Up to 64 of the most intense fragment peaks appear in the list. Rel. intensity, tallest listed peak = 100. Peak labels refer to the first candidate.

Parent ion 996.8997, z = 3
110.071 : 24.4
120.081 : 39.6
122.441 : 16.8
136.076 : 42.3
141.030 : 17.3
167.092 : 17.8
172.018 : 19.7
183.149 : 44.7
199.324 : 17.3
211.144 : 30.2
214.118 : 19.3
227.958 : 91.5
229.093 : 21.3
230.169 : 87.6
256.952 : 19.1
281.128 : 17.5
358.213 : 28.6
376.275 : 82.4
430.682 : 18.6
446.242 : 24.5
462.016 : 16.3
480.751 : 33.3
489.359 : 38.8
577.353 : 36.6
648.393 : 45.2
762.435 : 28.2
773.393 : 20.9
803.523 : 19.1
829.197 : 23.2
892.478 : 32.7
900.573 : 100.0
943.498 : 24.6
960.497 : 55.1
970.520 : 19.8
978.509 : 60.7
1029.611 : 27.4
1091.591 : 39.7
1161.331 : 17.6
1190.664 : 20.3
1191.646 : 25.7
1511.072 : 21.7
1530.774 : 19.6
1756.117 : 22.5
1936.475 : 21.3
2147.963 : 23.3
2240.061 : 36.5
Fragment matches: immonium F 120.081 | cleaved tag 230.169 | internal-PIF 358.213 | y1 376.275 | internal-FLAN 446.242 | y2 489.359 | b3 577.353 | b4 648.393 | b5 762.435 | y5 803.523 | y6 900.573 | b7-H2O 960.497 | b7 978.509 | y7 1029.611 | b8 1091.591 | b9 1190.664
Peptide: (tmt)-SFLANESIVNNAPIFIEPNSLLK(tmt)
P(correct): 99%
Modified residues: a TMT 6/10/11-plex tag on the N-terminus and a TMT 6/10/11-plex tag on K23
Elemental formula: C132[13C]8H224N30[15N]2O39
Explained intensity: 49%
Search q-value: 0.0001
Observed mass: 2987.677 Da

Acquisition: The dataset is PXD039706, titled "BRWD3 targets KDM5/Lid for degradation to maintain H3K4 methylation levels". The material is from Drosophila melanogaster. Protease used: trypsin. Instrument and fragmentation method: Orbitrap Fusion, HCD.